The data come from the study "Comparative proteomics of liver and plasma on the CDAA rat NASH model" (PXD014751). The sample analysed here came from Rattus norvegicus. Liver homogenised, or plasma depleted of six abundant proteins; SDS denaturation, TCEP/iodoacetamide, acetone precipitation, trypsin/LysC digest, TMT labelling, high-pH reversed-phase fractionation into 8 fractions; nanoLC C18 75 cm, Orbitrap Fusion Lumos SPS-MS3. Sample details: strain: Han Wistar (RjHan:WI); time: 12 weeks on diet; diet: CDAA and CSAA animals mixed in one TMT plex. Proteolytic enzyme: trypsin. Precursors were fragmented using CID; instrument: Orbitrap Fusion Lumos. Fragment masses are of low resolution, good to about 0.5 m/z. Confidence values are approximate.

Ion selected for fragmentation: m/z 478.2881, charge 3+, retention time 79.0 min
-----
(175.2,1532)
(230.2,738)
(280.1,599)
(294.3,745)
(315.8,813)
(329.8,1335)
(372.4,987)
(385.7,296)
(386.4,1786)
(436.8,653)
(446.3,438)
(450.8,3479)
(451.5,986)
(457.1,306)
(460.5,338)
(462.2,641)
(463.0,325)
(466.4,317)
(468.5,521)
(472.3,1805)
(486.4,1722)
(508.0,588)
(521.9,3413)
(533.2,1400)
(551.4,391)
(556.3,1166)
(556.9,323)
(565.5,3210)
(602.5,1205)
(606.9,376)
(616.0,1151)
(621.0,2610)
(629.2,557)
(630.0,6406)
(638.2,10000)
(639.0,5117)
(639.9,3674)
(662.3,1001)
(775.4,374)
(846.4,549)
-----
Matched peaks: [(630.0, "b8++"), (450.8, "b4++"), (521.9, "b6++"), (565.5, "b7++"), (621.0, "b8-H2O++"), (472.3, "precursor-H2O+++"), (386.4, "b3++"), (486.4, "b5++"), (175.2, "y1"), (533.2, "y5"), (329.8, "b2++"), (556.3, "b7-H2O++"), (662.3, "y6"), (294.3, "b1++"), (462.2, "y4"), (846.4, "y8"), (775.4, "y7")]
First choice: (tmt)-K(tmt)ALEAASER
Confidence: near certain, 99%
Other contenders: none in contention
Matched intensity: 52%; Bond coverage: 8 of 8; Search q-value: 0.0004; Source protein: Beta-ureidopropionase (Upb1, Q03248); Location: 42-50; Taxon: Rattus norvegicus; Neutral mass: 1431.842 Da; Stretches of unproven order: none